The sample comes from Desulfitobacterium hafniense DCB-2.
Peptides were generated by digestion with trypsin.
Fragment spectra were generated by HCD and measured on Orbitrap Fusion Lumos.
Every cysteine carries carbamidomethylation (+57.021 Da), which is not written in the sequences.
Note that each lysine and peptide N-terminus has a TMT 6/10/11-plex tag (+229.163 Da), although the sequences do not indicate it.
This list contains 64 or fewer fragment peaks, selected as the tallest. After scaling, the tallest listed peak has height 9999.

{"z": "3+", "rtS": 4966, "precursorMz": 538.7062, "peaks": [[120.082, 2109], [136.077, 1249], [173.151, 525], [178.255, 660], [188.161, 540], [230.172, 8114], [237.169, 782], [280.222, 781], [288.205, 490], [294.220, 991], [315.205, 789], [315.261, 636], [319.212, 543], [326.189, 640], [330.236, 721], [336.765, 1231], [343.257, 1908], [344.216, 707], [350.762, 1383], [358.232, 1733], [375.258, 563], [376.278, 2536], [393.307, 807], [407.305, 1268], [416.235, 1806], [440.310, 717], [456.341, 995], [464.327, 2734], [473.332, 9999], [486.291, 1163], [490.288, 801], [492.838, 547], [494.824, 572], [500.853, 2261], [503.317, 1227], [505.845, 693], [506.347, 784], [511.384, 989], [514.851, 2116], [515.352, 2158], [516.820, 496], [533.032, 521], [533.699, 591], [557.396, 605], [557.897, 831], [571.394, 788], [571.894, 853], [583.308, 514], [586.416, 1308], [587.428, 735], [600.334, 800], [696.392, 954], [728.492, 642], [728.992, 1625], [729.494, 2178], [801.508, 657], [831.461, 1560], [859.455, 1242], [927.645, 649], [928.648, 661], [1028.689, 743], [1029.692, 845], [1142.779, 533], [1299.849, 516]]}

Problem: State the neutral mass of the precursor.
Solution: The m/z less the proton mass (1.00728), all multiplied by 3, is 1613.097 Da.

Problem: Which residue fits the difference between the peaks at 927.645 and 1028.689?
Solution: gap=101.044; residue=threonine (T); residue mass=101.048

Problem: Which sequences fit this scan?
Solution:
1. KLLNTLPK (99%)

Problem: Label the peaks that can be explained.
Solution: 230.172 -> whole tag; 237.169 -> y2++; 294.220 -> b1++; 350.762 -> b2++; 376.278 -> y1; 407.305 -> b3++; 464.327 -> b4++; 473.332 -> y2; 505.845 -> b5-H2O++; 506.347 -> b5-H2O++ isotope; 514.851 -> b5++; 515.352 -> b5++ isotope; 533.032 -> parent-NH3+++; 571.394 -> b6++; 571.894 -> b6++ isotope; 586.416 -> y3; 587.428 -> b1; 801.508 -> y5; 927.645 -> b4; 928.648 -> b4 isotope; 1028.689 -> b5; 1029.692 -> b5 isotope